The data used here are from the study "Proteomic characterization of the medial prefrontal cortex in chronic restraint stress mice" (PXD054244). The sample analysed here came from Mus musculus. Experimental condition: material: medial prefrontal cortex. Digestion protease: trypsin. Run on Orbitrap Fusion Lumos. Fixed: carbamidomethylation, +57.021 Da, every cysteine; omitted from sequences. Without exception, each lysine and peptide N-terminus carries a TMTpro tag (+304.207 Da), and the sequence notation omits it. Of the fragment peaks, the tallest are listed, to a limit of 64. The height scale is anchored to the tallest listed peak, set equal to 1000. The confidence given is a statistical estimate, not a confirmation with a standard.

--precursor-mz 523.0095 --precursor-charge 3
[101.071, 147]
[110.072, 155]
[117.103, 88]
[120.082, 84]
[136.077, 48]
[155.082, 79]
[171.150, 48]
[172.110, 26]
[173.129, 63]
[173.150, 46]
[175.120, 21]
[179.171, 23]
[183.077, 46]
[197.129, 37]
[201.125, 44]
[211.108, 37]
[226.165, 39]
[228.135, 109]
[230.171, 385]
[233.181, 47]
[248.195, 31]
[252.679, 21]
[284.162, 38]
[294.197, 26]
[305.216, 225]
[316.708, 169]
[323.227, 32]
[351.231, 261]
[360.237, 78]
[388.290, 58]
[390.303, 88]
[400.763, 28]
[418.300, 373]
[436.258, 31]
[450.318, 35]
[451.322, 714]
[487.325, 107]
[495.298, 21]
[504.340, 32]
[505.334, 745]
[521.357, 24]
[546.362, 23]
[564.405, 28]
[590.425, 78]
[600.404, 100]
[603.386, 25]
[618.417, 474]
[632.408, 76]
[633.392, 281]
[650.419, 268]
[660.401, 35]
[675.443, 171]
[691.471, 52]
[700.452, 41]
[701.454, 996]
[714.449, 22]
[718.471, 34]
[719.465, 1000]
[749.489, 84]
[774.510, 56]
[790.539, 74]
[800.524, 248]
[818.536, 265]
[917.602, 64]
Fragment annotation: y1 +K 451.322, y1^2 226.165, y3 +QA 650.419, y4 +V 749.489, b1 +L 418.300, b2 +S 505.334, b3 +I 618.417, b4 +T 719.465, b5 +V 818.536, b6 +V 917.602, y3-H2O 632.408, y3-NH3 633.392, b2-H2O 487.325, b3-H2O 600.404, b4-H2O 701.454, b5-H2O 800.524, a1 390.303, a3 590.425, a4 691.471, a5 790.539, internal-SI-CO 173.129, internal-SI 201.125, internal-VQ 228.135, imm(Q) 101.071, intact tag 305.216
Top hit: LSITVVQAK (near certain)
Monoisotopic mass: 1566.0002 Da; Matched intensity: 73%; Backbone bonds with an ion: 7 of 8; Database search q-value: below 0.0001; From protein: Toll-interacting protein (Tollip, Q9QZ06); Protein positions: 55-63; Protein's organism: Mus musculus; Precursor neutral mass: 1566.007 Da; Order not shown by the fragments: Q7-A8